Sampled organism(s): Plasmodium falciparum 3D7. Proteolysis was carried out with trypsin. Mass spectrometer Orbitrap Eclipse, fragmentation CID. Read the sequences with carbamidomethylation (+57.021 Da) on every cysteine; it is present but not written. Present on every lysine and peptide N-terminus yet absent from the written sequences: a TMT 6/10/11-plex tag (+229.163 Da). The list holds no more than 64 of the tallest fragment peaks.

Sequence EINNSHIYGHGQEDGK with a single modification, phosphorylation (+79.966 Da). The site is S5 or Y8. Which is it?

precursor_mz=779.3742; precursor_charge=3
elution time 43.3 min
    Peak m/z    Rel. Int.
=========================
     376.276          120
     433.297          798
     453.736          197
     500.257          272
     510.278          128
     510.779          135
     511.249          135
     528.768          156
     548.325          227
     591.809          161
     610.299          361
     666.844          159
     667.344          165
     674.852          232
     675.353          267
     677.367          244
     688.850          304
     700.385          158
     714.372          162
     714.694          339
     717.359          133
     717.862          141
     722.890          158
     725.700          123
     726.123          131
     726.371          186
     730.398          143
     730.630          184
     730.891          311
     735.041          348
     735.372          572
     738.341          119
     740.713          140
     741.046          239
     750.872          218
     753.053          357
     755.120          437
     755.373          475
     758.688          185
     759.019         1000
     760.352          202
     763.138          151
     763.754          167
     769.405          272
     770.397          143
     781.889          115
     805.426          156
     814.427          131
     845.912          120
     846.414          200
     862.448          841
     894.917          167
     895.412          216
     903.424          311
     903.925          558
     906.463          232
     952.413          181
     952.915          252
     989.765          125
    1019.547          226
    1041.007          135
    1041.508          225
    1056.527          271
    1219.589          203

Compatible with y9++ at 610.299, y11++ at 735.372 and y9+ at 1219.589: S5. Not compatible: Y8. The residue carrying it is S5: EINNS[Phospho]HIYGHGQEDGK.

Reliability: high, 99%
Labelled peaks:
- y1+, 376.28
- y2+, 433.30
- b6-H3PO4++, 453.74
- y7++, 500.26
- b7-H3PO4++, 510.28
- b7-H3PO4++ iso1, 510.78
- y8++, 528.77
- y3+, 548.33
- b8-H3PO4++, 591.81
- y9++, 610.30
- y10++, 666.84
- y10++ iso1, 667.34
- y4+, 677.37
- b10-H3PO4++, 688.85
- b4+, 700.39
- b11-H3PO4++, 717.36
- b11-H3PO4++ iso1, 717.86
- y11-H2O++, 726.37
- y11++, 735.37
- b5-H3PO4+, 769.41
- y5+, 805.43
- b13-H3PO4++, 845.91
- b13-H3PO4++ iso1, 846.41
- y6+, 862.45
- b14-H3PO4++, 903.42
- b14-H3PO4++ iso1, 903.93
- b6-H3PO4+, 906.46
- b14++, 952.41
- b14++ iso1, 952.92
- b7-H3PO4+, 1019.55
- y8+, 1056.53
- y9+, 1219.59